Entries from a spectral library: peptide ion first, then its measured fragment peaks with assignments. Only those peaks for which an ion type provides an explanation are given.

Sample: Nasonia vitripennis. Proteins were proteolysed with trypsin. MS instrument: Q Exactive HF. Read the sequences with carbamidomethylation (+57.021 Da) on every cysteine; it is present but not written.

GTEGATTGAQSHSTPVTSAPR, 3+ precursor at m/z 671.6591
141.066 | 44% b2-H2O;
159.076 | 31% b2;
175.119 | 8% y1;
270.108 | 26% b3-H2O;
272.172 | 9% y2;
398.166 | 24% b5-H2O;
531.286 | 17% y5;
570.289 | 9% y11^2;
669.841 | 8% y13^2;
689.846 | 7% y14-NH3^2;
698.352 | 67% y14^2;
727.410 | 68% y7;
748.875 | 77% y15^2;
790.392 | 15% y16-H2O^2;
799.399 | 100% y16^2;
827.366 | 30% b18-NH3^2;
828.458 | 8% y8;
834.920 | 29% y17^2;
854.417 | 20% y18-H2O^2;
863.429 | 70% y18^2;
915.481 | 44% y9;
918.944 | 17% y19-H2O^2;
927.952 | 22% y19^2;
1052.543 | 17% y10;
1139.575 | 27% y11
ID confidence: very strong

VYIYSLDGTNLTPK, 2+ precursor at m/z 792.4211
129.102 | 17% y1-H2O;
136.075 | 51% imm(Y);
147.113 | 9% y1;
235.143 | 64% a2;
244.165 | 29% y2;
249.159 | 24% internal YI-CO;
263.138 | 100% b2;
277.152 | 18% internal YI;
345.212 | 14% y3;
376.223 | 20% b3;
730.407 | 20% y7;
845.433 | 28% y8;
958.520 | 14% y9;
1027.538 | 6% y10-H2O;
1045.549 | 42% y10;
1208.615 | 40% y11;
1321.688 | 16% y12
ID confidence: very strong